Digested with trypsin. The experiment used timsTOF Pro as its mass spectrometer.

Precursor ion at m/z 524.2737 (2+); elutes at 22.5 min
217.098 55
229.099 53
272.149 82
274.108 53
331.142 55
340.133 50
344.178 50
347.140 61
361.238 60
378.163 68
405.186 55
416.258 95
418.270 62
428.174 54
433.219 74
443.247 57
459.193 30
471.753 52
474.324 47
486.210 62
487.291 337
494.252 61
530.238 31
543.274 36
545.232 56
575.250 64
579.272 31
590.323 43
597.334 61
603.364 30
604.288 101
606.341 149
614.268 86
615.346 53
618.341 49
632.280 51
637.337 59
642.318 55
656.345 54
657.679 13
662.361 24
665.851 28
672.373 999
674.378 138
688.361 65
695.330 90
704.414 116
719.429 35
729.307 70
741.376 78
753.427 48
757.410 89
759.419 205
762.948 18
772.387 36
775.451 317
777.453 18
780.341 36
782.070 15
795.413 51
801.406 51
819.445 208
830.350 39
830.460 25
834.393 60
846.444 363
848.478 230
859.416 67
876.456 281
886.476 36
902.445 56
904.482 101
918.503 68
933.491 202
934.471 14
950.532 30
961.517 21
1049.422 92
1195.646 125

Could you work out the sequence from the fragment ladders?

The precursor has m/z 524.2737 and charge 2+, which gives a neutral mass of 1046.533 Da.

From a start of water plus a proton (19.018), the y ions read from the C-terminal end:
y(n) 416.258: +397.240 = a stretch of undetermined residues
y(n) 487.291: +71.033 = A
y(n) 615.346: +128.055 = Q
y(n) 672.373: +57.027 = G
y(n) 819.445: +147.072 = F
y(n) 876.456: +57.011 = G
y(n) 933.491: +57.035 = G
Gap from the last y ion to MH+: 114.05 = tentatively N, or G + G

That gives {114.05}GGFGQA{397.240}; these steps do not settle the rest.

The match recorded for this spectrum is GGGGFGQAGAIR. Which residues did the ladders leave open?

GG accounts for the 114.05 gap (calc. 114.043).
GAIR accounts for the 397.240 gap (calc. 397.244).
The whole peptide comes to 1046.526 Da, against 1046.533 measured.

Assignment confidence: confident, 99%
Fragment annotation: y4 = 416.258; y5 = 487.291; b8-H2O = 614.268; y6 = 615.346; b8 = 632.280; y7 = 672.373; y8 = 819.445; y9 = 876.456; y10 = 933.491